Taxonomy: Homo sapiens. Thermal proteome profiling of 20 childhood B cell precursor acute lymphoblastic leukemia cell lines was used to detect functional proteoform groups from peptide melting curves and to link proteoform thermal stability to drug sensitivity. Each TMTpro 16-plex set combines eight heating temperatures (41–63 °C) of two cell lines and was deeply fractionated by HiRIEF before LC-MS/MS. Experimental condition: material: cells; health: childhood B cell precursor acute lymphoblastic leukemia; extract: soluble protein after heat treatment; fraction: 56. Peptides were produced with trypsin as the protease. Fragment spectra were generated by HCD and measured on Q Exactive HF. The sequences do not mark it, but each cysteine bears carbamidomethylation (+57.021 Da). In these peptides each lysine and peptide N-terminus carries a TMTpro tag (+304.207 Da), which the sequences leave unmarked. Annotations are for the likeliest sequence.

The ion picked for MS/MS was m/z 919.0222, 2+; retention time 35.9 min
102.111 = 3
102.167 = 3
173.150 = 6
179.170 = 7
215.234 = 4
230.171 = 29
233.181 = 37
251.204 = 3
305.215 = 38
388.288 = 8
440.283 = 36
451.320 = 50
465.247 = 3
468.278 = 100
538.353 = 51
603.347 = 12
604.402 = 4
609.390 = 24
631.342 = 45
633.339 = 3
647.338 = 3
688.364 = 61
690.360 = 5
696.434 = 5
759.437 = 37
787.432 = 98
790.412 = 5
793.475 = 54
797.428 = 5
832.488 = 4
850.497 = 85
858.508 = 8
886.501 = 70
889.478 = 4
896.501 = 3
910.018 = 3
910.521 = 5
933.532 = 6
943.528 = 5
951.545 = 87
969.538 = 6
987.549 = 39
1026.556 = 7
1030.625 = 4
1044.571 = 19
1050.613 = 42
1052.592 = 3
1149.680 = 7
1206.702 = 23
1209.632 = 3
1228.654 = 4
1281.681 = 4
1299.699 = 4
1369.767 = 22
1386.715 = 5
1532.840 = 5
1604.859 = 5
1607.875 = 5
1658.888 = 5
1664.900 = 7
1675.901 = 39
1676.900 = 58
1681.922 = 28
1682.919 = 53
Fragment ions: y1 +K = 451.320, y2 +S = 538.353, y3 +A = 609.390, y5 +PS = 793.475, y6 +G = 850.497, y7 +T = 951.545, y8 +V = 1050.613, y9 +V = 1149.680, y10 +G = 1206.702, y11 +Y = 1369.767, b1 +Y = 468.278, b2 +Y = 631.342, b3 +G = 688.364, b4 +V = 787.432, b5 +V = 886.501, b6 +T = 987.549, b7 +G = 1044.571, b9 +PS = 1228.654, b10 +A = 1299.699, b11 +S = 1386.715, y6-H2O = 832.488, y7-H2O = 933.532, b6-H2O = 969.538, b7-H2O = 1026.556, b10-H2O = 1281.681, a1 = 440.283, a2 = 603.347, a4 = 759.437, a5 = 858.508, prec-H2O 2+ = 910.018, cleaved tag = 305.215, prec-H2O 2+ 13C = 910.521
Best hit: YYGVVTGPSASK
Estimated confidence: 0.99
Competing matches: none in contention
Calculated mass: 1836.0278 Da
Bond coverage: 10 of 11
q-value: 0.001
Protein match: BRO1 domain-containing protein BROX (BROX, Q5VW32)
Residues: 20-31
Organism: Homo sapiens
Termini: one end was not made by the enzyme